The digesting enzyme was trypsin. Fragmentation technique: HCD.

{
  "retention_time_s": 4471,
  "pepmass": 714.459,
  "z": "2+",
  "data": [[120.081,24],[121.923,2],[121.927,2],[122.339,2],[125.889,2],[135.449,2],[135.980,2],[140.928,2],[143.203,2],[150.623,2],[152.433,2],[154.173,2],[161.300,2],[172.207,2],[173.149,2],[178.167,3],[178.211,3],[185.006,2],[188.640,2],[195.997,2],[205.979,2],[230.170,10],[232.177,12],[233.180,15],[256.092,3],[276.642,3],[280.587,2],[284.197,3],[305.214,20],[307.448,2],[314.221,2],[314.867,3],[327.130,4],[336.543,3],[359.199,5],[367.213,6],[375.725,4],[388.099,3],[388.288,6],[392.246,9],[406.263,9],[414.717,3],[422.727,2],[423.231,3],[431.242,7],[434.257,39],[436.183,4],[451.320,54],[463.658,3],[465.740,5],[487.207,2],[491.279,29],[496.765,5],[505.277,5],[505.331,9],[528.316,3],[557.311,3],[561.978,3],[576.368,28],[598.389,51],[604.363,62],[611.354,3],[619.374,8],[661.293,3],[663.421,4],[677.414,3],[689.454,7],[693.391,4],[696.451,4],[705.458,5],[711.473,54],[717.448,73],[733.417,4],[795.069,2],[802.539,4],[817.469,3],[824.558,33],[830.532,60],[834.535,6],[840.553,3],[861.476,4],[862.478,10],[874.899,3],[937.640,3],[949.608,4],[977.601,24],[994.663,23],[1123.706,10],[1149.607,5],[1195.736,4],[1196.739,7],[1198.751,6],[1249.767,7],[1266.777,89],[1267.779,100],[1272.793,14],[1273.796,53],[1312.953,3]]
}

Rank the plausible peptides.
  [TMTpro]-EGIILFK[TMTpro], probability 0.99

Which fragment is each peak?
y1 (451.320), y2 (598.389), y3 (711.473), y4 (824.558), y5 (937.640), y6 (994.663), b1 (434.257), b2 (491.279), b3 (604.363), b4 (717.448), b5 (830.532), b6 (977.601), a1 (406.263), a3 (576.368), a4 (689.454), a5 (802.539), a6 (949.608), parent-18(2+) (705.458), GII internal (284.197), immonium F (120.081), whole tag (305.214)